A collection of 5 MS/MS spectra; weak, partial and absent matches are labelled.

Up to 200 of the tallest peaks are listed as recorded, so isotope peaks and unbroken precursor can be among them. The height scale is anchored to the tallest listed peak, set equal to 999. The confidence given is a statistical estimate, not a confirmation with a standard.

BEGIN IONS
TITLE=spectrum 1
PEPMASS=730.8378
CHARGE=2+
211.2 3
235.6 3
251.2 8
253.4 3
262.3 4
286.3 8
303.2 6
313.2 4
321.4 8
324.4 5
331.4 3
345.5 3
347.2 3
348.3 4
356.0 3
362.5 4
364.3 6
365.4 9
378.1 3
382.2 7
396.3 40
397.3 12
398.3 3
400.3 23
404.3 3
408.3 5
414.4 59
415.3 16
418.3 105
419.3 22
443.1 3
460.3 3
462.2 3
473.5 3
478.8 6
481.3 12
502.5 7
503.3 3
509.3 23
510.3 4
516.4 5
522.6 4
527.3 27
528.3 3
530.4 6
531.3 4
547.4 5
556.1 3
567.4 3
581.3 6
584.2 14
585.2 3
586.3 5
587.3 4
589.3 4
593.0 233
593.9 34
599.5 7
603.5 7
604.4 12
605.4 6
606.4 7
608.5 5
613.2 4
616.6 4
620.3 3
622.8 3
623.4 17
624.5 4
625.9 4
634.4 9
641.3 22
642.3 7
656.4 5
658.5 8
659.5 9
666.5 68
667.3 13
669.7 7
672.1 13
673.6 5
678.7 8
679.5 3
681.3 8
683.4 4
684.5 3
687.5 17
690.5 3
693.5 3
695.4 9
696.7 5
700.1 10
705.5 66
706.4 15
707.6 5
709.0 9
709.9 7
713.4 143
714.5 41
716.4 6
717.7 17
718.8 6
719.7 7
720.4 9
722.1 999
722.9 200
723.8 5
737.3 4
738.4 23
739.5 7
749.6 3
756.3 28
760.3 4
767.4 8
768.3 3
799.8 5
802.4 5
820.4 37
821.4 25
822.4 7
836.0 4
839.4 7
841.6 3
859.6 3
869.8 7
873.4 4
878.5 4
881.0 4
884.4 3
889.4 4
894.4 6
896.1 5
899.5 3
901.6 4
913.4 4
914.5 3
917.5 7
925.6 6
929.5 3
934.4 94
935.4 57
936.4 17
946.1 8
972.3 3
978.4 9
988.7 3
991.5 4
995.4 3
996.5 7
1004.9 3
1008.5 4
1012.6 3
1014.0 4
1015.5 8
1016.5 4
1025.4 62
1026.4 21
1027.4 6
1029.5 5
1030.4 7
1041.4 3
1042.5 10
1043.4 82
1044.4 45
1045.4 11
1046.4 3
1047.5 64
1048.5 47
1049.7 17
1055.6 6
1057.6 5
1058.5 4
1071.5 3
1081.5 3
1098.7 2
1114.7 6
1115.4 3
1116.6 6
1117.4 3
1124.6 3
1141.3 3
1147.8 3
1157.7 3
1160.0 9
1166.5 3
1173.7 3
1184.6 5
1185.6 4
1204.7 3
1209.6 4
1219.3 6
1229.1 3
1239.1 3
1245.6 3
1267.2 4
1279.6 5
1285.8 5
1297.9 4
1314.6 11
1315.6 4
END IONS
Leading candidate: not identified
Observed mass: 1459.661 Da

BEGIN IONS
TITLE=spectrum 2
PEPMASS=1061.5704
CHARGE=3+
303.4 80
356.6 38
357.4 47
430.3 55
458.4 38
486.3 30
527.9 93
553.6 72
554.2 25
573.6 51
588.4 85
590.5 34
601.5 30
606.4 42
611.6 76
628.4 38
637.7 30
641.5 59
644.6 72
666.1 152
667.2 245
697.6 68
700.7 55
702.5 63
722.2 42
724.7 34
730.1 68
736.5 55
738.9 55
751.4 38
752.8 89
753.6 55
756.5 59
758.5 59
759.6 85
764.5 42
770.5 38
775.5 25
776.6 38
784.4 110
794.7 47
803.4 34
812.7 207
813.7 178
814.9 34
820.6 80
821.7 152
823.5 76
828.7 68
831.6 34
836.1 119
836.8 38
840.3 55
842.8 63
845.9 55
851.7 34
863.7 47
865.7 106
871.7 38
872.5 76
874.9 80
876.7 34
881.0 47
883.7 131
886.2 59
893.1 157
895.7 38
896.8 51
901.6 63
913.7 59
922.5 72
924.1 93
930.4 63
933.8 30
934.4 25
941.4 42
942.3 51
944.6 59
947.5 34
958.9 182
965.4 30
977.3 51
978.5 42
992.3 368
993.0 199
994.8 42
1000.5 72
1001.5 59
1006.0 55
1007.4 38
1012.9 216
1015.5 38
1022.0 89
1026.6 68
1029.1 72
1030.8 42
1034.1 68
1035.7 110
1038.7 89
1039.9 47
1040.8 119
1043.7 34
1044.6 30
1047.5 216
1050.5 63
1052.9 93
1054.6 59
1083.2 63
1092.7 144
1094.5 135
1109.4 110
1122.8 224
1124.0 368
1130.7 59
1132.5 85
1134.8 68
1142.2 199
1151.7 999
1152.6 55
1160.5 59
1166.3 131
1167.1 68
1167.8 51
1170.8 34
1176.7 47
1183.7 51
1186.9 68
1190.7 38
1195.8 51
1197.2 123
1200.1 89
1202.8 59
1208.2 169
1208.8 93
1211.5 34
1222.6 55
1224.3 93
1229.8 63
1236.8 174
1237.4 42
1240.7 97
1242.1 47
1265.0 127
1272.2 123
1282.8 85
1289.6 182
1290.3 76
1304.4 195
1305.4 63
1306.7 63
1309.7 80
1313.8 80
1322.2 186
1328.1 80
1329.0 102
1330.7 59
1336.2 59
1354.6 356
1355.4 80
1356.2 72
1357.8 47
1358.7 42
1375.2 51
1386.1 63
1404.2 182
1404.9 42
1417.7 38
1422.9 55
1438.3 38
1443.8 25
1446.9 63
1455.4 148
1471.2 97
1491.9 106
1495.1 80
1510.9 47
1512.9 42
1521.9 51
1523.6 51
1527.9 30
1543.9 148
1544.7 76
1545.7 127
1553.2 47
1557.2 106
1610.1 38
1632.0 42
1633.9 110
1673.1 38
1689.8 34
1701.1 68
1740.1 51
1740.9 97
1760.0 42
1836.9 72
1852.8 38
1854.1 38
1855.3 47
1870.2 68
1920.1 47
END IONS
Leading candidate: no confident match
Observed mass: 3181.689 Da

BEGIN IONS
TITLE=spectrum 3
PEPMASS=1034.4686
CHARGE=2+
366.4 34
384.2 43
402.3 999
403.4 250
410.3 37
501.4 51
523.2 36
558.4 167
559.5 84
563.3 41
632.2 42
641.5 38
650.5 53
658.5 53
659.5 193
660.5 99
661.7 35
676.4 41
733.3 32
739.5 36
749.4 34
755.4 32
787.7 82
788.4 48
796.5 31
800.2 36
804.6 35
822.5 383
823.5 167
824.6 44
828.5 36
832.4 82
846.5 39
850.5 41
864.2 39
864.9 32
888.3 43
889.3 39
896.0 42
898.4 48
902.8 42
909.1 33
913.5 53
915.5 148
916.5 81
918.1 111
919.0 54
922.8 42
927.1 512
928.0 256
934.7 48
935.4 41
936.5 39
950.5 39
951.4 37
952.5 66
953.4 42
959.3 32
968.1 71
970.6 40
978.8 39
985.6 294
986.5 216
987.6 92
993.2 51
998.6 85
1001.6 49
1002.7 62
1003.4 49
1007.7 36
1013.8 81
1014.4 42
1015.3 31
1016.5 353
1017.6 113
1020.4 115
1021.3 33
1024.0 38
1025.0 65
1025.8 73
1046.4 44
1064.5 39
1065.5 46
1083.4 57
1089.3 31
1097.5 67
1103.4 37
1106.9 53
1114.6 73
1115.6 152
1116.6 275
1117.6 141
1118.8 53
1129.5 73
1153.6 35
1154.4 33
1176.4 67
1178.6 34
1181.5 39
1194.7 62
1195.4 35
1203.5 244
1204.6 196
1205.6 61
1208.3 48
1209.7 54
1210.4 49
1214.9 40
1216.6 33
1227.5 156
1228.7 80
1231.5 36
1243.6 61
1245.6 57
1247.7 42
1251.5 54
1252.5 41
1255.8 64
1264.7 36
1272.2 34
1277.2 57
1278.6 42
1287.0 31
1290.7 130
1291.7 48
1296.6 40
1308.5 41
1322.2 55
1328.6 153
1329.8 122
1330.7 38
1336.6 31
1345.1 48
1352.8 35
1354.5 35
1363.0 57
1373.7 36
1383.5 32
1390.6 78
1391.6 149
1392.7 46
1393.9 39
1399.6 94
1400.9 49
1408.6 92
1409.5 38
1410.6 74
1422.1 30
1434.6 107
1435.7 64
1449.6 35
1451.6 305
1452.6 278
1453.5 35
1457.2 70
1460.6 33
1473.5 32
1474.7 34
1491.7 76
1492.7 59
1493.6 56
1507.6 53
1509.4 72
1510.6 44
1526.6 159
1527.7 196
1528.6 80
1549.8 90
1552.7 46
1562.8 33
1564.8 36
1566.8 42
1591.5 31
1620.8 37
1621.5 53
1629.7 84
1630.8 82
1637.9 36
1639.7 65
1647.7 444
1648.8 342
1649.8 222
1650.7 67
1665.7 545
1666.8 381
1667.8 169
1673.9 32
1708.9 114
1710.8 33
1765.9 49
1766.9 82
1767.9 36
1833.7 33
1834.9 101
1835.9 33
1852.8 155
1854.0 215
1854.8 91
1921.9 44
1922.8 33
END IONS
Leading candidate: unidentified
Observed mass: 2066.923 Da

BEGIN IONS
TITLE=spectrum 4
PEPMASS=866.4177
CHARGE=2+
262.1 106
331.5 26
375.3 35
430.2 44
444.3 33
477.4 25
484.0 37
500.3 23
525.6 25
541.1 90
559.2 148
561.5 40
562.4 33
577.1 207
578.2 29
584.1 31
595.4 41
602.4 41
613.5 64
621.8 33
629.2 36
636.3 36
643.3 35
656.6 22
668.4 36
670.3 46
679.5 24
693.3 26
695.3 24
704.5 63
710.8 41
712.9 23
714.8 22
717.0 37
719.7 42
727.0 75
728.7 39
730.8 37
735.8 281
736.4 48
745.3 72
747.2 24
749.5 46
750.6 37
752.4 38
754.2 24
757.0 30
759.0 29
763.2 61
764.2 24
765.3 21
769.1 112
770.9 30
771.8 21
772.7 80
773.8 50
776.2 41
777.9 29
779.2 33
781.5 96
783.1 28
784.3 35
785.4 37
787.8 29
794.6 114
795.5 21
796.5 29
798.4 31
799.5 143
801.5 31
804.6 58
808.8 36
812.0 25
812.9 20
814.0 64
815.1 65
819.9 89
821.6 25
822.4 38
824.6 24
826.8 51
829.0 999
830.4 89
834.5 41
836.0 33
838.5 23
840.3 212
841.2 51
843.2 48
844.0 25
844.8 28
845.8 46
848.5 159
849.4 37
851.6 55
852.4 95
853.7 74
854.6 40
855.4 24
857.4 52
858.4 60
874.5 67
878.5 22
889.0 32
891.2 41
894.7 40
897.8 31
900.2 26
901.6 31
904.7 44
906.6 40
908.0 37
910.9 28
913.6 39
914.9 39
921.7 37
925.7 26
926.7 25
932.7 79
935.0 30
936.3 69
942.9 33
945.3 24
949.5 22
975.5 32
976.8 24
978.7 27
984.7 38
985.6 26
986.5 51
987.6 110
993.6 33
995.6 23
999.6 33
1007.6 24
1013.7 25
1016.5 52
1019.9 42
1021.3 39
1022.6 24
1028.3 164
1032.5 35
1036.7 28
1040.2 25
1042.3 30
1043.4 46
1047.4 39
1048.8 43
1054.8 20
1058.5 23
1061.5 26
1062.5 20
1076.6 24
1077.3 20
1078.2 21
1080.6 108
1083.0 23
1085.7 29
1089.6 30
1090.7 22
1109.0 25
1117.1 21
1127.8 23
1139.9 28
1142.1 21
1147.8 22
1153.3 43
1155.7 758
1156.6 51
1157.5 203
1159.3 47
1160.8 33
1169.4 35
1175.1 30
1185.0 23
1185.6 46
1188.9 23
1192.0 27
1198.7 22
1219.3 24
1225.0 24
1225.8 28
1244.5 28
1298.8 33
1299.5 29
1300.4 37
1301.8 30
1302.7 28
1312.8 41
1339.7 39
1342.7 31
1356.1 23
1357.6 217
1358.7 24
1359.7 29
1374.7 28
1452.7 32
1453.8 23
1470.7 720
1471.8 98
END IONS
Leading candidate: no confident match
Observed mass: 1730.821 Da

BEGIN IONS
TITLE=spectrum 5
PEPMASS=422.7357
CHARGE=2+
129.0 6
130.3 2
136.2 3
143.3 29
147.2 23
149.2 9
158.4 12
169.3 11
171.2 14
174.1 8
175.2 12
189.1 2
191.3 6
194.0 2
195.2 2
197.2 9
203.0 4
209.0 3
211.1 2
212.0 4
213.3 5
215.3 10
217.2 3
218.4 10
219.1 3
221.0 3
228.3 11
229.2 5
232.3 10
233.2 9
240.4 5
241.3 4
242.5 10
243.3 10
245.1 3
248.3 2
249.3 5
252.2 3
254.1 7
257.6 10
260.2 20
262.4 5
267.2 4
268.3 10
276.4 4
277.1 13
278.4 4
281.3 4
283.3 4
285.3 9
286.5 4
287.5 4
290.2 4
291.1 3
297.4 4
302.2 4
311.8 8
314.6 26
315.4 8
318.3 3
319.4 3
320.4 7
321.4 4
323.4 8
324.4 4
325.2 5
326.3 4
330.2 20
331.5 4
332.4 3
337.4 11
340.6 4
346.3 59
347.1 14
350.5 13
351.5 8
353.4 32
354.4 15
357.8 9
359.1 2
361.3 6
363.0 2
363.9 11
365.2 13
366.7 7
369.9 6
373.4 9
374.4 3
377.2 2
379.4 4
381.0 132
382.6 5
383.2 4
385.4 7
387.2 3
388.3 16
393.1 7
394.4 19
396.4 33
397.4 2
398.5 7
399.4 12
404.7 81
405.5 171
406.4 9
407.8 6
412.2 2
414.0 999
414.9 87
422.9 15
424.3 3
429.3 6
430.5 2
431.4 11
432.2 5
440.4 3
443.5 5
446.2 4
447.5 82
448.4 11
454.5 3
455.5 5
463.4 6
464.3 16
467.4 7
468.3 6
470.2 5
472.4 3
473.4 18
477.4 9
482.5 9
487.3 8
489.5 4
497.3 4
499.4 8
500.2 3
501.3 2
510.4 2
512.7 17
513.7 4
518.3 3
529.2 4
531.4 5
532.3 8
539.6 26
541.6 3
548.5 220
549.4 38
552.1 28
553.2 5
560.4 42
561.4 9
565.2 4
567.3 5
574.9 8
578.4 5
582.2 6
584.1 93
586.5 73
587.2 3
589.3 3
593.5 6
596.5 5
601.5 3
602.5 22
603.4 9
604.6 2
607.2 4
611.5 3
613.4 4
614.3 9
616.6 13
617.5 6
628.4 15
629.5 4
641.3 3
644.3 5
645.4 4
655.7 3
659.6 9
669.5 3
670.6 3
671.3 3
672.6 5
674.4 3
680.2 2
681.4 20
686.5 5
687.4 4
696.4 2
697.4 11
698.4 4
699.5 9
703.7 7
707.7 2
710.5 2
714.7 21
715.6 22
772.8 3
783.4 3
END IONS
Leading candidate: no peptide assigned
Observed mass: 843.457 Da

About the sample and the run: Organisms in this study: Bathymodiolus thermophilus and Bathymodiolus azoricus. Conditions of this sample: material: gill tissue. Peptides were generated by digestion with trypsin. Expect fragment mass errors of up to 0.5 m/z.